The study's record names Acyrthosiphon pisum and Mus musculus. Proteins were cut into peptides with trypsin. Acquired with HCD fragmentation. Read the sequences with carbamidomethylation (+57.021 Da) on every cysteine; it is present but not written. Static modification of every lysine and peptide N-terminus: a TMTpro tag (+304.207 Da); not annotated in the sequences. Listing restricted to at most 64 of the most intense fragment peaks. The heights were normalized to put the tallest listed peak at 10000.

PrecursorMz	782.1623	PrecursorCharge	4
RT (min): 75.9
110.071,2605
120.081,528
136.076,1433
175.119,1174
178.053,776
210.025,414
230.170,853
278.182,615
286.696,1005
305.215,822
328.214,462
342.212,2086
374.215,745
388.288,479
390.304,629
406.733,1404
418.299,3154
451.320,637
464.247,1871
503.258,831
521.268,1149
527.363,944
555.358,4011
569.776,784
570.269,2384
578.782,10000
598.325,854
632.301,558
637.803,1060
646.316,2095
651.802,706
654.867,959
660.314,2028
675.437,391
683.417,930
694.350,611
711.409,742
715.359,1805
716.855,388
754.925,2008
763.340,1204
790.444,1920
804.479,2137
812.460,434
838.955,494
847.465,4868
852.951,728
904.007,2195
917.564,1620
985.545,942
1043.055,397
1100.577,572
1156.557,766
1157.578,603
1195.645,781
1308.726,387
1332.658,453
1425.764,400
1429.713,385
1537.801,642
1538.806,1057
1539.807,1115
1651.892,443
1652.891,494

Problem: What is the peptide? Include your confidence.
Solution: LHQEDNDYINASLIKMEEAQR, confident, 99%

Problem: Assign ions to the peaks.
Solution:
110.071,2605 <Imm-H>
120.081,528 <n/a>
136.076,1433 <Imm-Y>
175.119,1174 <y(1)>
178.053,776 <n/a>
210.025,414 <n/a>
230.170,853 <n/a>
278.182,615 <b(2)++>
286.696,1005 <n/a>
305.215,822 <intact tag>
328.214,462 <n/a>
342.212,2086 <b(3)++>
374.215,745 <y(3)>
388.288,479 <n/a>
390.304,629 <a(1)>
406.733,1404 <b(4)++>
418.299,3154 <b(1)>
451.320,637 <n/a>
464.247,1871 <b(5)++>
503.258,831 <y(4)>
521.268,1149 <b(6)++>
527.363,944 <a(2)>
555.358,4011 <b(2)>
569.776,784 <b(7)-H2O++>
570.269,2384 <b(7)-NH3++>
578.782,10000 <b(7)++>
598.325,854 <y(7)++>
632.301,558 <y(5)>
637.803,1060 <n/a>
646.316,2095 <n/a>
651.802,706 <b(8)-NH3++>
654.867,959 <y(8)++>
660.314,2028 <b(8)++>
675.437,391 <n/a>
683.417,930 <b(3)>
694.350,611 <n/a>
711.409,742 <y(9)++>
715.359,1805 <n/a>
716.855,388 <b(9)++>
754.925,2008 <y(10)++>
763.340,1204 <y(6)>
790.444,1920 <y(11)++>
804.479,2137 <n/a>
812.460,434 <b(4)>
838.955,494 <y(12)-NH3++>
847.465,4868 <y(12)++>
852.951,728 <n/a>
904.007,2195 <y(13)++>
917.564,1620 <n/a>
985.545,942 <y(14)++>
1043.055,397 <y(15)++>
1100.577,572 <n/a>
1156.557,766 <b(7)>
1157.578,603 <y(17)++>
1195.645,781 <y(7)>
1308.726,387 <y(8)>
1332.658,453 <n/a>
1425.764,400 <n/a>
1429.713,385 <n/a>
1537.801,642 <n/a>
1538.806,1057 <n/a>
1539.807,1115 <n/a>
1651.892,443 <n/a>
1652.891,494 <n/a>

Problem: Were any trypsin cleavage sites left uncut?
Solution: No cut occurred after K15, so the count is 1.

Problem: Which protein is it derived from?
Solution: Tyrosine-protein phosphatase non-receptor type 1 (Ptpn1, P35821, Mus musculus), residues 59 to 79.

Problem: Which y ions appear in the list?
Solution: y1, y3, y4, y5, y6, y7, y8, y9, y10, y11, y12, y13, y14, y15 and y17.

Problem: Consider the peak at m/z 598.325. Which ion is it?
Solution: The m/z 598.325 peak is y(7)++, meaning the last 7 residues (KMEEAQR), charge 2+.